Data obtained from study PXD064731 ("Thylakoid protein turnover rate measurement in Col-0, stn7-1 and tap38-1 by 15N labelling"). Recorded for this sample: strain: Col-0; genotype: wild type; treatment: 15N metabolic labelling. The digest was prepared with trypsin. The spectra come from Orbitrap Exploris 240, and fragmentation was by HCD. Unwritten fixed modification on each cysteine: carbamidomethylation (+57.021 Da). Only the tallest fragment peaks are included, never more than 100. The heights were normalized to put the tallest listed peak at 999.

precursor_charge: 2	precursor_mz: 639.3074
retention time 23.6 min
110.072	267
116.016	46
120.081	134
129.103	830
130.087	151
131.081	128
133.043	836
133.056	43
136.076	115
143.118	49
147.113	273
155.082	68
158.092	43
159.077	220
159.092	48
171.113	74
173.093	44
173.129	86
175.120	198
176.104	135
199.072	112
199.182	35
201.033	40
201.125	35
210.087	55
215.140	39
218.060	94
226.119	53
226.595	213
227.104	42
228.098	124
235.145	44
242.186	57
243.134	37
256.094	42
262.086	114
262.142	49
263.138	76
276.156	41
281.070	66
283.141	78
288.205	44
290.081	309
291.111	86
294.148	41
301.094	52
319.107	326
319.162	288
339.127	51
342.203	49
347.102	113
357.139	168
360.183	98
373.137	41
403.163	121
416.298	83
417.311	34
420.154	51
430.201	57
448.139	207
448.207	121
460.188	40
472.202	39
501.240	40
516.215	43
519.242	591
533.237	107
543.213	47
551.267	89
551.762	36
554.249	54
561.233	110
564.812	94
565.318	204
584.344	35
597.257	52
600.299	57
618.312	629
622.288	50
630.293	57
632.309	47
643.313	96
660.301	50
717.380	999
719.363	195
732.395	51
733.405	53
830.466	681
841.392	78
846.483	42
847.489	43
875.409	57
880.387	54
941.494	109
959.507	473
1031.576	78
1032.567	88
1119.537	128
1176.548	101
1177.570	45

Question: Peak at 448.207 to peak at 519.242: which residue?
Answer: The observed gap, 71.035, agrees with the residue mass of alanine (A), 71.037.

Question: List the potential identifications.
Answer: TGCEIVVAEGDK [0.99]

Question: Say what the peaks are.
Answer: y7 at 717.380 | imm C(cam) at 133.043 | y1-H2O at 129.103 | y8 at 830.466 | y6 at 618.312 | y5 at 519.242 | y9 at 959.507 | b3 at 319.107 | internal-CE at 290.081 | y3 at 319.162 | y1 at 147.113 | b2 at 159.077 | y1-NH3 at 130.087 | a2 at 131.081 | y10 at 1119.537 | internal-CEI at 403.163 | y4 at 448.207 | internal-CE-CO at 262.086 | internal-GCE at 347.102 | b5 at 561.233 | y9-H2O at 941.494 | a5 at 533.237 | y11 at 1176.548 | internal-GC at 218.060 | y10-H2O++ at 551.267 | a3 at 291.111 | internal-VA at 171.113 | y6-H2O at 600.299 | b3-H2O at 301.094 | b6 at 660.301 | y2 at 262.142 | internal-EIV at 342.203 | internal-VA-CO at 143.118 | a6 at 632.309 | internal-AEGD at 373.137 | internal-GCEI at 460.188 | internal-EI-CO at 215.140 | internal-EI at 243.134 | y10-NH3++ at 551.762

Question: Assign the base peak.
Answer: m/z 717.380 is labelled y7, which refers to the last 7 residues (VVAEGDK), charge 1+.